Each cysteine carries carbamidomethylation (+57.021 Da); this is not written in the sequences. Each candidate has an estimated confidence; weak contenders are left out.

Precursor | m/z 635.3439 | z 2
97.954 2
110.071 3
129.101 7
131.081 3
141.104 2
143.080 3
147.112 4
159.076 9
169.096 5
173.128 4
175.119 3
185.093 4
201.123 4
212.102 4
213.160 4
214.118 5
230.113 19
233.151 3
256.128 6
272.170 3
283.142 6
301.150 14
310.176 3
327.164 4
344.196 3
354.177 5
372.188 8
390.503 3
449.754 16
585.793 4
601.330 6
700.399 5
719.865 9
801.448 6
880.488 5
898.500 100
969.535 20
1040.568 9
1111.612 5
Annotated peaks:
y1 175.119
y2 272.170
y5 601.330
y6 700.399
y7 801.448
y8 898.500
y8++ 449.754
y9 969.535
y10 1040.568
y11 1111.612
b2 159.076
b3 230.113
b4 301.150
b5 372.188
y8-H2O 880.488
b3-H2O 212.102
b4-H2O 283.142
b5-H2O 354.177
a2 131.081
a5 344.196
AA internal 143.080
AP internal 169.096
TV-CO internal 173.128
TV internal 201.123
AAA internal 214.118
Ranked matches:
1) SAAAAPTVETVPR | 99%
Chemical formula: C54H92N16O19
Calculated monoisotopic mass: 1268.6725 Da
Mass error: +0.6 ppm
Intensity explained: 82%
Organism: Toxoplasma gondii

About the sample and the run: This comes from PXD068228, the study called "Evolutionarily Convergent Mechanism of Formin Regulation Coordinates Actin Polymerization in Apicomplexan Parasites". Material from Toxoplasma gondii ME49 was analysed. Conditions of this sample: strain: ME49; extract: in-gel tryptic digest. Peptides were generated by digestion with trypsin. Analysis was carried out on Orbitrap Eclipse.